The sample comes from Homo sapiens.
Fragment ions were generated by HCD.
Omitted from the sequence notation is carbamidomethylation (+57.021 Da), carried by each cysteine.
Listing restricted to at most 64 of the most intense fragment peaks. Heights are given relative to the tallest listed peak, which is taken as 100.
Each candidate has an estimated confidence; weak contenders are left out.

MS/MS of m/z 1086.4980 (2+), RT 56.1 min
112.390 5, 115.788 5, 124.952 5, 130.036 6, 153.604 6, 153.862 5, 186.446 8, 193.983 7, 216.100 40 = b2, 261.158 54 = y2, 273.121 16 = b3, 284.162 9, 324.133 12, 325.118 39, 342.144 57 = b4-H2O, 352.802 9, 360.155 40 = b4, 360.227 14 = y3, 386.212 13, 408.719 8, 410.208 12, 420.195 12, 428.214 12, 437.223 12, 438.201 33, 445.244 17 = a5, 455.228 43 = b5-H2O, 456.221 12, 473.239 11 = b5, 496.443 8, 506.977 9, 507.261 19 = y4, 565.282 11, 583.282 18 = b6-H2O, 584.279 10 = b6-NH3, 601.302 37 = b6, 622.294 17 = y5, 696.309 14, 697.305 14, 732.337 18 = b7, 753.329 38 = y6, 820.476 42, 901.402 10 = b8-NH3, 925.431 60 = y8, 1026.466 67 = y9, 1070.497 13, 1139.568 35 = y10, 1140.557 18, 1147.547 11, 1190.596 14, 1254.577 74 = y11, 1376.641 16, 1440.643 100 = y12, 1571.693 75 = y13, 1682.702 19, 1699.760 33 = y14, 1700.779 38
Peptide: TNGSIQMWDLTTAMDM(ox)VNK (near certain, 99%)
Modified residues: oxidation on M16
Molecular formula: C90H146N24O32S3
Precursor mass error: +5.4 ppm
Bond coverage: 15 of 18
From protein: BTB/POZ domain-containing protein KCTD3 (KCTD3, Q9Y597)
Residues: 560-578
Measured neutral mass: 2170.981 Da
Residues the ladder does not order: T1-N2, T12-A13, N18-K19